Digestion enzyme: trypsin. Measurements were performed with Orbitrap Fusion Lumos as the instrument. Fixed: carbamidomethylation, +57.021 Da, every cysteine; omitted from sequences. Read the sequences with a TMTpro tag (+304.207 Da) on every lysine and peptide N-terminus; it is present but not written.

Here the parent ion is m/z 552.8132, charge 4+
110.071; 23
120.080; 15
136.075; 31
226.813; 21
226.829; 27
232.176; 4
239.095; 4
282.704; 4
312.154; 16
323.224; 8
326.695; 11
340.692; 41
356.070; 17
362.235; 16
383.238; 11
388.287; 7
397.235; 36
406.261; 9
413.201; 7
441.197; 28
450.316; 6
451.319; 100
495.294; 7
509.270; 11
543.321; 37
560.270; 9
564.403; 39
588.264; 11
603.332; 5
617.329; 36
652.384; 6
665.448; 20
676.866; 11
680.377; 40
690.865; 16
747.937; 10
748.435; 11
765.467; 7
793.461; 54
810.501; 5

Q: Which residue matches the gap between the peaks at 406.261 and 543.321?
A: Gap: 137.060 | Match: histidine (H) | Residue mass: 137.059

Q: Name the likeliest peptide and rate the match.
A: THHIPVDEFYTLK
Certainty: 99%
Lower-ranked matches: none

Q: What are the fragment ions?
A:
110.071: immonium H
120.080: immonium F
136.075: immonium Y
282.704: y(2)++
312.154: internal PVD
340.692: b(3)++
397.235: b(4)++
406.261: b(1)+
441.197: internal PVDE
451.319: y(1)+
495.294: b(6)++
543.321: b(2)+
564.403: y(2)+
588.264: internal PVDEF
617.329: b(8)++
652.384: a(3)+
665.448: y(3)+
680.377: b(3)+
690.865: b(9)++
765.467: a(4)+
793.461: b(4)+
810.501: y(4)-H2O+

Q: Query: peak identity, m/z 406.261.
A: The ion b(1)+ accounts for m/z 406.261: the first residue (T), charge 1+.

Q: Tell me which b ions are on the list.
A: b1, b2, b3, b4, b6, b8 and b9.

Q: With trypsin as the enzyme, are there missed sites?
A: No missed sites.